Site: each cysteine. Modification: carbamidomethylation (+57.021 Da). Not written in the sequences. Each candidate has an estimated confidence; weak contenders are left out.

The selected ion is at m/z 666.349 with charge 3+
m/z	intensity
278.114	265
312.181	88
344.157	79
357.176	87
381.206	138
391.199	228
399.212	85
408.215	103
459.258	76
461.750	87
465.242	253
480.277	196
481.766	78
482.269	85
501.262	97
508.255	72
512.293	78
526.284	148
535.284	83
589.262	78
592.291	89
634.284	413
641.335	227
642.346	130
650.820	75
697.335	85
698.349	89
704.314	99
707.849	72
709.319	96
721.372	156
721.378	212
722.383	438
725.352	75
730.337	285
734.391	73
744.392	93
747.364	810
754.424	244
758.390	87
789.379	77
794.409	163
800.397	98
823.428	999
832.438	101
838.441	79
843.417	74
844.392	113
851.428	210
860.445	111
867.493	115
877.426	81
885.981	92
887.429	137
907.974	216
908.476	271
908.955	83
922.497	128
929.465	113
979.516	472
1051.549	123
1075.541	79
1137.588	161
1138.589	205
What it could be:
- YNIENLLSAGVTNQVFSK, very high, 99%
Mods: none
Formula: C89H141N23O29
Share of listed intensity explained: 53%
Precursor neutral mass: 1996.025 Da
Annotation:
| m/z | ion |
|---|---|
| 278.114 | b2 |
| 344.157 | internal TNQ |
| 357.176 | internal NIE |
| 381.206 | y3 |
| 391.199 | b3 |
| 461.750 | y8²⁺ |
| 480.277 | y4 |
| 634.284 | b5 |
| 722.383 | y6 |
| 730.337 | b6-NH3 |
| 747.364 | b6 |
| 823.428 | y7 |
| 843.417 | b7-NH3 |
| 860.445 | b7 |
| 908.476 | y17-H2O²⁺ |
| 922.497 | y8 |
| 929.465 | b8-H2O |
| 979.516 | y9 |
| 1075.541 | b10 |
| 1137.588 | y11 |
| 1138.589 | y11 isotope |
Further peaks fit a co-eluting peptide: AILNFNDSGLSILEISHR, 3+, precursor 667.02. Ions: y3 399.212, y4 512.293, y5 641.335, y6 754.424

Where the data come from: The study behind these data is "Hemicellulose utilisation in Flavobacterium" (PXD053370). The sample under study is from Flavobacterium sp. F52. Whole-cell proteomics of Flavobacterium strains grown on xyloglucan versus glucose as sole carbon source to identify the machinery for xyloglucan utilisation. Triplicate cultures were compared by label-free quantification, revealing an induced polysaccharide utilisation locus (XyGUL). Recorded for this sample: material: whole cells; medium: minimal A medium with glucose. Cleavage enzyme: trypsin. MS/MS acquired on Orbitrap Fusion.